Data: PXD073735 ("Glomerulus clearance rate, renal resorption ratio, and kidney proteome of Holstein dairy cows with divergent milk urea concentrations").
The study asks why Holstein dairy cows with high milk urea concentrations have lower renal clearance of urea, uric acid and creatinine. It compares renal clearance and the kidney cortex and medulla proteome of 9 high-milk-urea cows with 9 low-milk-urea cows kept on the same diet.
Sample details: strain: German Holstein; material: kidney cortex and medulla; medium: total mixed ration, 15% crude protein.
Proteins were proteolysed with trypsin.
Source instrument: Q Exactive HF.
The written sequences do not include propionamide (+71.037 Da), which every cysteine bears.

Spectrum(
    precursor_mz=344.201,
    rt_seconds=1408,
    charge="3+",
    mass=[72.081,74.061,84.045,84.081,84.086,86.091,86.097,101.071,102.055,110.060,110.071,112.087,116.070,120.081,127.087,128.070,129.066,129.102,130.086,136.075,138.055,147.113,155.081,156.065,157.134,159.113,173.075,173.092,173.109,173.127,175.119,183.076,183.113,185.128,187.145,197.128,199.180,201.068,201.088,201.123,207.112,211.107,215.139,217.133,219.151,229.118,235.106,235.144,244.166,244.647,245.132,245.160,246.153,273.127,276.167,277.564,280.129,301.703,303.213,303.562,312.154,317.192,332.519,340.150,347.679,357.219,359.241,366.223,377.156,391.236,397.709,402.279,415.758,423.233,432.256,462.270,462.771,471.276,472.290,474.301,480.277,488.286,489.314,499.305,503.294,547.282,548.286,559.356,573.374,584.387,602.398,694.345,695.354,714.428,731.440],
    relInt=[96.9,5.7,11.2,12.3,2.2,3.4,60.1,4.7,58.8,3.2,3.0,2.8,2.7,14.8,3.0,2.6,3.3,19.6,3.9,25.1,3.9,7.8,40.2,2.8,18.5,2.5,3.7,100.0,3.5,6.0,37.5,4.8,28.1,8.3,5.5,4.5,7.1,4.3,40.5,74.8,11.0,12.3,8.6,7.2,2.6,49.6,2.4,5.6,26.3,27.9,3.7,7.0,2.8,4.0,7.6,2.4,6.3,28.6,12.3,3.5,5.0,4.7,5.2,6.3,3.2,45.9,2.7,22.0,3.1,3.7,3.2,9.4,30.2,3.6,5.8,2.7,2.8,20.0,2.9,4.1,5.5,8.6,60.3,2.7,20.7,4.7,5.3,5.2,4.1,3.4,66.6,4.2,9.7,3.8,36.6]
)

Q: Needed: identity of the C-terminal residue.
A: The residue is arginine (R).

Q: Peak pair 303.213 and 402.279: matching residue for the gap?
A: The gap amounts to 99.066; the matching residue is valine (V) at residue mass 99.068.

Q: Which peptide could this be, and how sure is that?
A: AEVELSVKR [very high]

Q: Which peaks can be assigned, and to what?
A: 72.081 is immonium V | 84.045 is immonium E-H2O | 84.081 is immonium K-NH3 | 86.097 is immonium L/I | 102.055 is immonium E | 112.087 is immonium R-NH3 | 173.092 is a2 | 173.127 is internal LS-CO | 175.119 is y1 | 183.076 is b2-H2O | 183.113 is internal LS-H2O | 201.088 is b2 | 201.123 is internal LS | 211.107 is internal EV-H2O | 229.118 is internal EV | 245.160 is y4++ | 301.703 is y5++ | 303.213 is y2 | 357.219 is y6-H2O++ | 366.223 is y6++ | 402.279 is y3 | 415.758 is y7++ | 471.276 is y8-H2O++ | 472.290 is y4-NH3 | 480.277 is y8++ | 489.314 is y4 | 584.387 is y5-H2O | 602.398 is y5 | 731.440 is y6

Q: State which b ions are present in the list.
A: b2.

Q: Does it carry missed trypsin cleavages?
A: Yes; the enzyme missed 1, after K8.